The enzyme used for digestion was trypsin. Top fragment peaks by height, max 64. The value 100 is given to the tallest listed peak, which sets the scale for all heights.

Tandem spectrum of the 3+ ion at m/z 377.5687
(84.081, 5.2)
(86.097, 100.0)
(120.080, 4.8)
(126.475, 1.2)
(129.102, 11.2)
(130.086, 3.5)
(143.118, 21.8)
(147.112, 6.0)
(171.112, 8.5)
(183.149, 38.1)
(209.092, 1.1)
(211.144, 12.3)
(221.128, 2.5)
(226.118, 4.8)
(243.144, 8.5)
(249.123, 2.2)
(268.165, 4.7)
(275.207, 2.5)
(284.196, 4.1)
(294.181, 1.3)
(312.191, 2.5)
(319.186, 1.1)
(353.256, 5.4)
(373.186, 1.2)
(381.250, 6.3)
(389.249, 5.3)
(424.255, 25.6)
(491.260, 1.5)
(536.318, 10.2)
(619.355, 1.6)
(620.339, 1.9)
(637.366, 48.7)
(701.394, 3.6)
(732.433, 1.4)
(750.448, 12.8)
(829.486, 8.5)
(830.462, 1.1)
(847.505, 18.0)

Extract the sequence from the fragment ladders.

Precursor: m/z 377.5687; charge: 3+; neutral mass: 1129.684 Da.

Beginning at water plus a proton (19.018), read the y ions from the C-terminus:
y1 147.112: +128.094 = K
y2 275.207: +128.095 = K
y3 389.249: +114.042 = N
y4 536.318: +147.069 = F
y5 637.366: +101.048 = T
y6 750.448: +113.082 = L/I
y7 847.505: +97.057 = P
How far from the last y ion to MH+? 283.19 = a gap, left open

b series read N-terminus first; origin at a proton (1.007):
b2 171.112: +170.105 = a gap that may be A + V, or G + L/I (this step gives no order)
b3 284.196: +113.084 = L/I
b4 381.250: +97.054 = P

That gives <gap 170.105>LPLTFNKK; these steps do not settle the rest. I and L are not distinguished.

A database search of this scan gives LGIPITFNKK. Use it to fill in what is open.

170.105 = LG (calculated 170.106)
Calculated mass 1129.686 Da; observed 1129.684 Da.

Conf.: 99%
Fragment ions: 147.112 -> y1, 275.207 -> y2, 389.249 -> y3, 536.318 -> y4, 637.366 -> y5, 319.186 -> y5 2+, 750.448 -> y6, 847.505 -> y7, 424.255 -> y7 2+, 171.112 -> b2, 284.196 -> b3, 381.250 -> b4, 129.102 -> y1-H2O, 130.086 -> y1-NH3, 619.355 -> y5-H2O, 620.339 -> y5-NH3, 732.433 -> y6-H2O, 829.486 -> y7-H2O, 143.118 -> a2, 353.256 -> a4, 183.149 -> int(IP-CO), 211.144 -> int(IP), 221.128 -> int(TF-CO), 243.144 -> int(NK), 249.123 -> int(TF), 268.165 -> int(GIP), 294.181 -> int(PIT-H2O), 312.191 -> int(PIT), 491.260 -> int(TFNK), 701.394 -> int(PITFNK), 84.081 -> Imm-K-NH3, 86.097 -> Imm-L/I, 120.080 -> Imm-F